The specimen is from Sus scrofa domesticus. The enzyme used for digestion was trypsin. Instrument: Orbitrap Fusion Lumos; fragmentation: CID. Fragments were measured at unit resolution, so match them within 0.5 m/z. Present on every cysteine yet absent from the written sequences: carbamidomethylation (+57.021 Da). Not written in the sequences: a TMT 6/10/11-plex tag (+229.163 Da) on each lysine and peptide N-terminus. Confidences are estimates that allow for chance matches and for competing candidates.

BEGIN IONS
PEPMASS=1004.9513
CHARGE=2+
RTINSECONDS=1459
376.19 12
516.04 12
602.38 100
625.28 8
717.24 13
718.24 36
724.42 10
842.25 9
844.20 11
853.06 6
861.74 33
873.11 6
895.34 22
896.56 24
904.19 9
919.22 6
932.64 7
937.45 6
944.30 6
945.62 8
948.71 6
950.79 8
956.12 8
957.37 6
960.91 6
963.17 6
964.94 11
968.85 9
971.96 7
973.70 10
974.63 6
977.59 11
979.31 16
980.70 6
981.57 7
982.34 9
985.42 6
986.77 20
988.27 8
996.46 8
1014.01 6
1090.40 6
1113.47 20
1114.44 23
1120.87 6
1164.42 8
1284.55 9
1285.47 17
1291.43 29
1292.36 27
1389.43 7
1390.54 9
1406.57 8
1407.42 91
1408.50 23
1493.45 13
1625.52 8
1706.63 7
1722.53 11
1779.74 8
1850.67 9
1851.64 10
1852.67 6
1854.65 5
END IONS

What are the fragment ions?
y1 +K 376.19 | y3 +PE 602.38 | y4 +D 717.24 | y6 +SD 919.22 | y10 1291.43 | y11 +D 1406.57 | y12 +S 1493.45 | y14 +ND 1722.53 | y14++ 861.74 | b3 +GND 516.04 | b5 +SD 718.24 | b7 +GE 904.19 | b9 +GE 1090.40 | b12 +SDD 1407.42 | b8-NH3 944.30 | b12 iso1 1408.50

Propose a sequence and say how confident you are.
GNDSDGEGESDDPEK
Match probability: 0.99

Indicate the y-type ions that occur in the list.
y1, y3, y4, y6, y10, y11, y12 and y14.

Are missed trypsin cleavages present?
Count: 0.

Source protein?
vesicle-fusing ATPase (VPS4B, A0A287BA12), residues 99 to 113.

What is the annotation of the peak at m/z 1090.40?
That peak, m/z 1090.40, is b9: the first 9 residues (GNDSDGEGE), charge 1+.